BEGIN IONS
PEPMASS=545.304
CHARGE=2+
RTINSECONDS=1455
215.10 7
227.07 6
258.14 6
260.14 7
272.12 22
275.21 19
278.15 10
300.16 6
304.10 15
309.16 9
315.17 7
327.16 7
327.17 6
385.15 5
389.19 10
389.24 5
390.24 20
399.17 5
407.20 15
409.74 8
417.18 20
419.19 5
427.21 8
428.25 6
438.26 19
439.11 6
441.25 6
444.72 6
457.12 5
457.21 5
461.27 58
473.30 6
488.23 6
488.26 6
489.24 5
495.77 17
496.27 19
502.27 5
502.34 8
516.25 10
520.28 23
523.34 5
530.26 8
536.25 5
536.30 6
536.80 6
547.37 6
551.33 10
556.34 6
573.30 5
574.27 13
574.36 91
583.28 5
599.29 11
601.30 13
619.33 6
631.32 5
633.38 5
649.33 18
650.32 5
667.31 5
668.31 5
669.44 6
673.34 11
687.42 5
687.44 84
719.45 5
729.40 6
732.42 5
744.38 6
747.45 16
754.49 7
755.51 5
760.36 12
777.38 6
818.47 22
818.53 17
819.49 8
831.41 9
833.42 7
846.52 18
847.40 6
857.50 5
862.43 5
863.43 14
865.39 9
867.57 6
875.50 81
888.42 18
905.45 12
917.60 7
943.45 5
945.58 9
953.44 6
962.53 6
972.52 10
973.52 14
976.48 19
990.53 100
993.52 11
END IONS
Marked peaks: 275.21 is y2 +KK | 390.24 is y3 +D | 461.27 is y4 +A | 574.36 is y5 +L | 687.44 is y6 +L | 818.47 is y7 +M | 875.50 is y8 +G | 438.26 is y8 2+ | 990.53 is y9 +N[+0.9840] | 495.77 is y9 2+ | 215.10 is b2 +VN[+0.9840] | 272.12 is b3 +G | 516.25 is b5 +ML | 556.34 is y5-H2O | 669.44 is y6-H2O | 857.50 is y8-H2O | 972.52 is y9-H2O | 385.15 is b4-H2O | 488.26 is a5 | 536.30 is precursor-H2O 2+ | 304.10 is internal N[+0.9840]GM | 315.17 is internal ADK | 417.18 is internal N[+0.9840]GML | 428.25 is internal LADK | 496.27 is y9 2+ isotope | 536.80 is precursor-H2O 2+ isotope
Assignment: VN[+0.9840]GMLLADKK
Confidence: 99%
Could also be: none found
Intensity explained: 52%
Bond coverage: 8 of 9
Precursor neutral mass: 1088.593 Da

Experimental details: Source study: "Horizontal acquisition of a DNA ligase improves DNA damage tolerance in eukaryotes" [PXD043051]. The sample originates from Adineta vaga. Recorded for this sample: material: whole animal soluble protein extract. Cleaved with trypsin. The mass spectrometer used for acquisition was timsTOF Pro.